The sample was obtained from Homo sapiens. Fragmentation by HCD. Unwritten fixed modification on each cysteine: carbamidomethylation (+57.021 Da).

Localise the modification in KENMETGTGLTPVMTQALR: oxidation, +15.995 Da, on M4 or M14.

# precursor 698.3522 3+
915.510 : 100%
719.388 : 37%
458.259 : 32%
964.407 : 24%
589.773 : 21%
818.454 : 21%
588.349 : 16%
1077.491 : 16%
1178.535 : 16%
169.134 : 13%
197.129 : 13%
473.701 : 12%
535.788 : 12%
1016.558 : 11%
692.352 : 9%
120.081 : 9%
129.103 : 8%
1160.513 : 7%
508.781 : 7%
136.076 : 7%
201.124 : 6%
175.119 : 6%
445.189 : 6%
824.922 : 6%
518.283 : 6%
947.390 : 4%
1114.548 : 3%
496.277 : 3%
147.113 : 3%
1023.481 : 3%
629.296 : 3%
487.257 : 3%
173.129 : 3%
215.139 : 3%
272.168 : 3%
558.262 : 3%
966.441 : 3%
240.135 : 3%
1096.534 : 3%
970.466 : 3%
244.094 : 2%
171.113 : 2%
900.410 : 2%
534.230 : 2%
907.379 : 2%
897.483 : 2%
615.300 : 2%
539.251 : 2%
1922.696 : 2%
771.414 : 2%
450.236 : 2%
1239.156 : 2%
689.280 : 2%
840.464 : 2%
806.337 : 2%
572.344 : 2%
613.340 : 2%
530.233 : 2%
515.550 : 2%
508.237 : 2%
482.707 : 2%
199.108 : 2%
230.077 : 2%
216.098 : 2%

So it is M4: KENM[Oxidation]ETGTGLTPVMTQALR. Evidence: y8 2+ at 458.259, y6 at 719.388 and y8 at 915.510. Fits M4. Does not fit M14.

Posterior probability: 99%
Ions assigned: y8 = 915.51, y6 = 719.39, y8 2+ = 458.26, b9 = 964.41, b11 2+ = 589.77, y7 = 818.45, y5 = 588.35, b10 = 1077.49, b11 = 1178.54, PV-CO internal = 169.13, PV internal = 197.13, b9-H2O 2+ = 473.70, y9 = 1016.56, precursor-H2O 3+ = 692.35, y9 2+ = 508.78, y1 = 175.12, b8-H2O 2+ = 445.19, b11-CH4SO = 1114.55, b12-H2O 2+ = 629.30, LT internal = 215.14, b2-H2O = 240.14, EN internal = 244.09, GL internal = 171.11, b9-CH4SO = 900.41, b8 = 907.38, b10 2+ = 539.25, b7 = 806.34, b9 2+ = 482.71, TP internal = 199.11, GTG internal = 216.10